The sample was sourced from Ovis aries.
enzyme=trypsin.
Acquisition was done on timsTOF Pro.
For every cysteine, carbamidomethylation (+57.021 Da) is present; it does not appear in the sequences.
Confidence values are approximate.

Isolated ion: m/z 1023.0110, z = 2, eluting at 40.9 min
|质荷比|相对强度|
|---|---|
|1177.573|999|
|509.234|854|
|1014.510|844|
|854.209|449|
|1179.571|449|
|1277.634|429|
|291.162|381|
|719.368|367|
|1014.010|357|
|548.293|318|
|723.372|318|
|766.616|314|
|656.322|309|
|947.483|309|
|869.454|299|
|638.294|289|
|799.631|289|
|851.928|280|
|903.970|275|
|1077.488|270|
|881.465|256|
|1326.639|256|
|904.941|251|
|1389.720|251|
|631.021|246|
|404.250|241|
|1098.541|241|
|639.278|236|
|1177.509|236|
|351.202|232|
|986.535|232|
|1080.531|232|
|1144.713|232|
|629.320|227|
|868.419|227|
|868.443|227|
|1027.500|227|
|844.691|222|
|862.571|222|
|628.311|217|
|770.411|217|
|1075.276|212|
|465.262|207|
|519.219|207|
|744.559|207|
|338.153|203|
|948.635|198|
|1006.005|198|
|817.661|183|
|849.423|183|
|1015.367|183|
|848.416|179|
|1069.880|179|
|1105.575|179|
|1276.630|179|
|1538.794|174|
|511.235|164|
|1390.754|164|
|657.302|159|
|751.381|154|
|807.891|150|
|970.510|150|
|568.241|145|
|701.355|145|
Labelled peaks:
291.162 y3
404.250 y4
548.293 y6
719.368 y8
848.416 y9
947.483 y10
1177.573 y12
1276.630 y13
1389.720 y14
509.234 b5
868.443 b8
1098.541 b10
1326.639 b12
701.355 y8-H2O
638.294 b6-H2O
639.278 b6-NH3
751.381 b7-H2O
1080.531 b10-H2O
1014.010 precursor-H2O^2
1014.510 precursor-NH3^2
849.423 y9 isotope
Peptide: (-17.03)-QKGPDFLVTEVENGGSLGSK
Probability correct: 99%
Modifications: cyclisation to pyroglutamate on the N-terminus | Elemental formula: C89H141N23O32 | Calculated mass: 2044.0113 Da | Precursor error: -1.9 ppm | Bonds covered: 10 of 19 | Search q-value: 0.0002